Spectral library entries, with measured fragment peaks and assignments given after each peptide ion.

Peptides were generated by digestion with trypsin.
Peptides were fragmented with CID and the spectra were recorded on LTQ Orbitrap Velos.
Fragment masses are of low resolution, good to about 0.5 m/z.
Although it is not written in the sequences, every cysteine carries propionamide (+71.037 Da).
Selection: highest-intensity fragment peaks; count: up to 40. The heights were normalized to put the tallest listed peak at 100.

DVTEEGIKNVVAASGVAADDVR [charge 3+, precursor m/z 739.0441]
492.31 9
504.26 17 y4
543.38 8 b10^2+
575.29 50 y5
576.30 9 y5 isotope
579.13 15
593.04 9 b11^2+
628.43 26 b12^2+
646.37 41 y6
647.36 10 y6 isotope
664.04 37 b13^2+
691.54 8
707.56 39 b14^2+
710.33 16
721.52 19
727.10 53 b15-18^2+
727.92 11
730.58 8
771.64 8
776.60 13 b16-18^2+
785.63 71 b16^2+
802.44 25 y8
803.52 13 y8 isotope
821.19 100 b17^2+
821.98 9
856.70 42 b18^2+
889.49 13 y9
896.41 20
897.50 8
899.44 12
902.61 8
914.21 15 b19^2+
962.70 8 b20-18^2+
967.43 26
971.70 10 b20^2+
986.58 7 b9
993.23 16
1021.18 34 b21^2+
1022.11 8
1080.53 13
How sure: very high

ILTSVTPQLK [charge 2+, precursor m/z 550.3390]
199.12 3
227.13 6 b2
328.30 3 b3
355.28 2
397.31 2 b4-18
428.48 4
437.35 6 y8^2+
478.38 2
485.32 8 y4
486.33 3 y4 isotope
493.09 2
496.39 8 b5-18
497.38 2
500.18 3
505.57 1
514.27 8 b5
515.33 2 b5 isotope
528.13 2
531.08 1
532.46 18
533.24 3
538.39 2
541.48 100 parent-18^2+
586.43 20 y5
587.39 3
597.33 2 b6-18
615.41 4 b6
685.48 5 y6
686.52 1 y6 isotope
689.08 4
711.14 4
735.31 1
744.47 4
753.63 2
772.52 7 y7
773.62 2 y7 isotope
807.59 3
873.59 30 y8
874.58 8 y8 isotope
886.50 3
How sure: very high

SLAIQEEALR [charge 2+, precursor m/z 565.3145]
173.07 12 a2
201.01 16 b2
272.07 30 b3
288.16 9 y2
357.23 14 a4
359.26 9 y3
385.17 23 b4
429.60 12
455.95 7
465.20 35 y8^2+
488.27 19 y4
501.33 7
513.29 11 b5
529.34 8
546.60 7
547.46 19
548.30 7
555.67 27
556.44 37 parent-18^2+
558.36 9
617.36 40 y5
642.36 7 b6
654.94 8
660.49 29
661.13 12
681.80 21
700.32 7
705.31 12
744.51 10
745.41 100 y6
746.44 13 y6 isotope
753.35 10 b7-18
815.51 13
816.50 7
858.50 41 y7
929.53 65 y8
930.52 10 y8 isotope
943.57 24
944.53 13
955.50 8 b9
How sure: very high

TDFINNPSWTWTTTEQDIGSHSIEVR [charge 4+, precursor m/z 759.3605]
620.61 21
654.12 11
672.96 16
685.48 23 y12^2+
688.38 13
696.67 23
701.07 31
705.46 18 b6
716.30 20
732.61 14
736.09 34 y13^2+
741.34 24
742.22 24
746.16 59
747.45 14
748.58 18
765.45 11
771.50 21
777.54 23 y20^3+ or y14-18^2+
786.55 45 y14^2+
803.76 12
809.61 12
815.49 14
837.15 100 y15^2+
837.98 16
841.84 28
847.66 40
853.57 13
885.31 23
889.41 12 b8
891.29 14
928.45 16
930.23 48 y16^2+
934.49 59
940.41 19
958.90 12
971.85 12
972.69 13
980.67 33 y17^2+
1073.78 15 y18^2+
How sure: very high

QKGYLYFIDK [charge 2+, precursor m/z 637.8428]
460.17 1
501.01 6 y8-18^2+
522.33 2 y4
536.45 5
573.49 2
597.40 1
620.09 5
620.98 2
629.18 100 parent-18^2+
629.84 21
677.38 2
685.44 2 y5
686.43 1 y5 isotope
736.43 1
798.52 2 y6
799.53 1 y6 isotope
1000.61 3 y8-18
1001.60 2
1018.57 4 y8
1019.59 2 y8 isotope
1110.70 1
1111.68 2 b9-17
How sure: very high